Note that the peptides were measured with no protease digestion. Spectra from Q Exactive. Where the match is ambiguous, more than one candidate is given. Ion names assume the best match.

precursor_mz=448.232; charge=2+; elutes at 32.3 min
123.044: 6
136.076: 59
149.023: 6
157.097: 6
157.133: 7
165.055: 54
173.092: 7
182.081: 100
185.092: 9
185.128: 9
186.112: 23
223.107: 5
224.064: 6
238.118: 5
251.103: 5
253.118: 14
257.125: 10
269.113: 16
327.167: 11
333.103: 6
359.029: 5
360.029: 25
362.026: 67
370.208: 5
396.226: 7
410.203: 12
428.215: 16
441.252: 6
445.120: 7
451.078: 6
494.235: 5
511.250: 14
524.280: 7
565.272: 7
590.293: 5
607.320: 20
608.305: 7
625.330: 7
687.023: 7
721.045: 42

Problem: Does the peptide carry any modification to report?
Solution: None to report.

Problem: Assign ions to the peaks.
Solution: y1 +Y 182.081 | y2 +A 253.118 | b2 +LA 185.128 | b4 +GQ 370.208 | b6-H2O 524.280 | b7-H2O 625.330 | a2 157.133 | internal AGQ 257.125 | imm(Y) 136.076

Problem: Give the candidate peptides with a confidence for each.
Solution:
1) LAGQATTAY (99%)

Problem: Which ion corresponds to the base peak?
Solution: What appears at m/z 182.081 is y1, namely the last residue (Y), charge 1+.

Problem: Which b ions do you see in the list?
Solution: b2 and b4.